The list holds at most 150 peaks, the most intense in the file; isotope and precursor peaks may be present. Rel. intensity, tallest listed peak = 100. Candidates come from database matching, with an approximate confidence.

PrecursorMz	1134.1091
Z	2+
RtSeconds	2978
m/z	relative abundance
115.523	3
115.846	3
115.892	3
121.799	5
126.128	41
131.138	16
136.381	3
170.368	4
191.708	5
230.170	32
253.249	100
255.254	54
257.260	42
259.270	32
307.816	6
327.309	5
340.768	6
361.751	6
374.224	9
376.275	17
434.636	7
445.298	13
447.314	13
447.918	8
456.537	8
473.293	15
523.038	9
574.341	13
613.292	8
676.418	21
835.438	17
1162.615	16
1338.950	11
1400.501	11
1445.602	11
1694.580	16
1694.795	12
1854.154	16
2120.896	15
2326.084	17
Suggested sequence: (tmt)-GSVTSSSLVDVNTDTQAK(tmt)
ID confidence: 90%
Lower-ranked matches: none
Elemental formula: C89[13C]8H165N23[15N]2O36
Theoretical neutral mass: 2266.2058 Da
Mass error: -1.0 ppm
Bonds covered: 8 of 17
Protein's organism: Pisum sativum
Precursor neutral mass: 2266.204 Da
Marked peaks: 376.275 [y1 +K(tmt)], 447.314 [y2 +A], 676.418 [y4 +TQ], 374.224 [b2 +(tmt)-GS], 473.293 [b3 +V], 574.341 [b4 +T], 835.438 [b7 +SSS], 1162.615 [b10 +LVD], 445.298 [a3], 230.170 [cleaved tag], 126.128 [reporter ion], 131.138 [reporter ion]

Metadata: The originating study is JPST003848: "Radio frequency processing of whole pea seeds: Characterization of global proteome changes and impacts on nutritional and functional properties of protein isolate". This sample is of Lathyrus oleraceus subsp. oleraceus origin. Recorded for this sample: material: seed protein isolate. The digesting enzyme was trypsin. For these measurements the instrument was Q Exactive.